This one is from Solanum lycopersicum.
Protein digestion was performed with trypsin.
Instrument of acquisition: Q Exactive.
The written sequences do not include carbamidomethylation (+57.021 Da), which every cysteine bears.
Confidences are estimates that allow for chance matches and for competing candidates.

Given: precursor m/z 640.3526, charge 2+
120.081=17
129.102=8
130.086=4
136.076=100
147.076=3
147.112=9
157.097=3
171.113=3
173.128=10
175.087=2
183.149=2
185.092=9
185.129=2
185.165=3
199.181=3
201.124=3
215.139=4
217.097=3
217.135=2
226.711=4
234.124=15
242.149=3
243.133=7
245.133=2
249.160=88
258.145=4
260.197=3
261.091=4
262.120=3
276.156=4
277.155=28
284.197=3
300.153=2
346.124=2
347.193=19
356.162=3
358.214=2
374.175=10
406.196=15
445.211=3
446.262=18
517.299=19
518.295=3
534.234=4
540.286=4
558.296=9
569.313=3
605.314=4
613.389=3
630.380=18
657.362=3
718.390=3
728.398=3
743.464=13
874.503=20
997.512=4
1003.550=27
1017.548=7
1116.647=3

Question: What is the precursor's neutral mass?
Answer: 1278.691 Da. Working: subtract the proton mass 1.00728 from the m/z, then multiply by 2.

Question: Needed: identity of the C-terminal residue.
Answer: That is lysine (K).

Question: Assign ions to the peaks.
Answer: 147.11: y1+ +K | 276.16: y2+ +E | 347.19: y3+ +A | 446.26: y4+ +V | 517.30: y5+ +A | 630.38: y6+ +L | 743.46: y7+ +L | 874.50: y8+ +M | 1003.55: y9+ +E | 1116.65: y10+ +L | 277.16: b2+ +YL | 406.20: b3+ +E | 129.10: y1-H2O+ | 130.09: y1-NH3+ | 258.15: y2-H2O+ | 249.16: a2+ | 171.11: internal AV | 185.13: internal LA | 215.14: internal LE-CO | 217.14: internal ML-CO | 242.15: internal AVA | 243.13: internal LE | 245.13: internal ML | 261.09: internal EM | 284.20: internal LAV | 300.15: internal VAE | 356.16: internal LEM-H2O | 358.21: internal MLL | 374.18: internal LEM | 136.08: immonium Y

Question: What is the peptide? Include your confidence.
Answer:
  YLEMLLAVAEK, probability 99%